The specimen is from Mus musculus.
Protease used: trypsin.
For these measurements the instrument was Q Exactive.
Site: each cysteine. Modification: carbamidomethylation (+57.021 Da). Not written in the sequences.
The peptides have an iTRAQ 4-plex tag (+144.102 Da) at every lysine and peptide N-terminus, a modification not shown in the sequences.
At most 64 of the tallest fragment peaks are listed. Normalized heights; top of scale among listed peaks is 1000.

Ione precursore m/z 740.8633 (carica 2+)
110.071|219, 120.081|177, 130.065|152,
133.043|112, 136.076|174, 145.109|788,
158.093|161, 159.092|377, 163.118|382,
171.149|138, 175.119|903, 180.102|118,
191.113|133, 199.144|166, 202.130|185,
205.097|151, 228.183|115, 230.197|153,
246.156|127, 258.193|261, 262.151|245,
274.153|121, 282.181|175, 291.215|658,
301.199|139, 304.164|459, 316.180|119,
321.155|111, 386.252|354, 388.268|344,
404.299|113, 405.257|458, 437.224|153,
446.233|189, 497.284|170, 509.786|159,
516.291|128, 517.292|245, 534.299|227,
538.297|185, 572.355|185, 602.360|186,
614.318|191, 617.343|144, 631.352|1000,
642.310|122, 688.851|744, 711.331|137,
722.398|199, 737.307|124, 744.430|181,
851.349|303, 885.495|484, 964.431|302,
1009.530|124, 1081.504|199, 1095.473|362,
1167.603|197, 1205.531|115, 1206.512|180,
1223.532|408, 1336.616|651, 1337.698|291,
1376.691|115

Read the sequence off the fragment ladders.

In neutral form, the 2+ precursor at m/z 740.8633 has a mass of 1479.712 Da.

y series | from C-terminus | start H2O + H+ (19.018):
y1 175.119: +156.101 = R
y2 304.164: +129.045 = E
y? 737.307: +433.143 = a gap, not read here
y? 851.349: +114.042 = N
y? 964.431: +113.082 = L/I
y? 1095.473: +131.042 = M
y? 1223.532: +128.059 = Q
From the last y ion to the intact peptide (MH+): 257.19 = L/I with the terminal +144.10

b series | from N-terminus | start H+ (1.007):
b1 258.193: +257.186 = L/I with the terminal +144.10
b2 386.252: +128.059 = Q
b3 517.292: +131.040 = M

Partial sequence: LQMLN[433.143]ER. I and L are not distinguished.

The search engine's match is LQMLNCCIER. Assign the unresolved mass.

433.143: C(cam)C(cam)I, 433.145 by calculation
Whole peptide: calculated 1479.712 Da, measured 1479.712.

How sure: secure
What each peak is:
ion	m/z
y1	175.12
y2	304.16
y5	737.31
y6	851.35
y7	964.43
y8	1095.47
y9	1223.53
b1	258.19
b2	386.25
b3	517.29
y1-NH3	158.09
y9-H2O	1205.53
y9-NH3	1206.51
a1	230.20
imm C(cam)	133.04
tag ion	145.11